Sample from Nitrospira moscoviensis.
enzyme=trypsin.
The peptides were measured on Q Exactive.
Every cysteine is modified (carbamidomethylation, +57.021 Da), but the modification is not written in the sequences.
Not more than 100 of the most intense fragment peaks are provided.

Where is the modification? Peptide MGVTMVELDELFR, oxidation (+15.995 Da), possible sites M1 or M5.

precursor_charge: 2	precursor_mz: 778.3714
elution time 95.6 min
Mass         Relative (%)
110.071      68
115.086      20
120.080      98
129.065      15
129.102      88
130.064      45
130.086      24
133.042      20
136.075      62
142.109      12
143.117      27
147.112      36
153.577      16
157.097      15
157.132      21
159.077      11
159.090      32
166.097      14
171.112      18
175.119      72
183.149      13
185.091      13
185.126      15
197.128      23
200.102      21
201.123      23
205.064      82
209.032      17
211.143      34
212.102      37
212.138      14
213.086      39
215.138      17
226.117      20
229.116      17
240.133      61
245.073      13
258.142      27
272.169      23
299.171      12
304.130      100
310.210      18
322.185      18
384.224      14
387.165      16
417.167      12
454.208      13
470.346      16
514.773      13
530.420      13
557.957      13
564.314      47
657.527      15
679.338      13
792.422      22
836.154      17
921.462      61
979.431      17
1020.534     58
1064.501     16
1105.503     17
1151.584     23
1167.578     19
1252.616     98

Site = M1; peptide = M(+15.99)GVTMVELDELFR. Take b2 at 205.064, b3 at 304.130 and y10 at 1252.616: this evidence fits M1 and not M5.

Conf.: almost certain
Peak identities: 120.080 = imm. F, 175.119 = y1, 205.064 = b2, 240.133 = b3-CH4SO, 258.142 = int. GVT, 304.130 = b3, 322.185 = y2, 387.165 = b4-H2O, 564.314 = y4, 679.338 = y5, 792.422 = y6, 921.462 = y7, 1020.534 = y8, 1151.584 = y9, 1252.616 = y10